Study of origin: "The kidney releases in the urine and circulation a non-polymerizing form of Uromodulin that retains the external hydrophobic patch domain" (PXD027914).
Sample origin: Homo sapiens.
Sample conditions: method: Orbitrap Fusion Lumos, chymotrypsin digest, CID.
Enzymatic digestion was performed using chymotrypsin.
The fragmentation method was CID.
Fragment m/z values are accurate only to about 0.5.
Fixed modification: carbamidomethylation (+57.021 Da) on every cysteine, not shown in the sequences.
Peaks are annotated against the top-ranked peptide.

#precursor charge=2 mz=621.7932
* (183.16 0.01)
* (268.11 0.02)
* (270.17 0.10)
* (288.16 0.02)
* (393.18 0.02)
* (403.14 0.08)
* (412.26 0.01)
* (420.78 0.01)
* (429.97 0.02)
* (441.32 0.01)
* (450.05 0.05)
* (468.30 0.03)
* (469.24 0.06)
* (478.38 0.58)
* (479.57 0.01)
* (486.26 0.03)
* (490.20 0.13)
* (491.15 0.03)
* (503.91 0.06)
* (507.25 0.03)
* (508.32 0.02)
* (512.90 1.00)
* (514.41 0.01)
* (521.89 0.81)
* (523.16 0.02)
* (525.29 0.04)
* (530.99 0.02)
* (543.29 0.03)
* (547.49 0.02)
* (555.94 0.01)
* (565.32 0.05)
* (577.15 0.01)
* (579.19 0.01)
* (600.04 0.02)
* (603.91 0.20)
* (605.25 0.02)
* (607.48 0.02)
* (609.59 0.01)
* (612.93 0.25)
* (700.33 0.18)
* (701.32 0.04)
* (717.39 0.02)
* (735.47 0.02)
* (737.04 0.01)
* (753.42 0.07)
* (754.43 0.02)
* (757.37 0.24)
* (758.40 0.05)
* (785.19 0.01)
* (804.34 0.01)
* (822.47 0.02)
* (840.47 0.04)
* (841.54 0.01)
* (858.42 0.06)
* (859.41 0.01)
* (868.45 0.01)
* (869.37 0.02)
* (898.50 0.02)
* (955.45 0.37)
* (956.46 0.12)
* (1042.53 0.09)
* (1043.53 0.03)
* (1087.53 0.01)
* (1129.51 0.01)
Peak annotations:
403.14  y(3) +SCH
490.20  y(4) +S
700.33  y(6) +PL
757.37  y(7) +G
858.42  y(8) +T
955.45  y(9) +P
478.38  y(9)^2
1042.53  y(10) +S
521.89  y(10)^2
565.32  y(11)^2 +S
288.16  b(3) +LSS
486.26  b(5) +PT
543.29  b(6) +G
753.42  b(8) +PL
1087.53  b(11) +SSC
512.90  y(10)-H2O^2
270.17  b(3)-H2O
468.30  b(5)-H2O
525.29  b(6)-H2O
735.47  b(8)-H2O
822.47  b(9)-H2O
612.93  precursor-H2O^2
491.15  y(4)+i
701.32  y(6)+i
754.43  b(8)+i
758.40  y(7)+i
859.41  y(8)+i
956.46  y(9)+i
1043.53  y(10)+i
Candidate: LSSPTGPLSSCH
Probability correct: 0.99
Chemical formula: C51H83N15O19S
Error: +0.7 ppm
Share of listed intensity explained: 83%
Protein match: IgGFc-binding protein (FCGBP, Q9Y6R7)
Species: Homo sapiens
Observed mass: 1241.572 Da
Specificity: one end was not made by the enzyme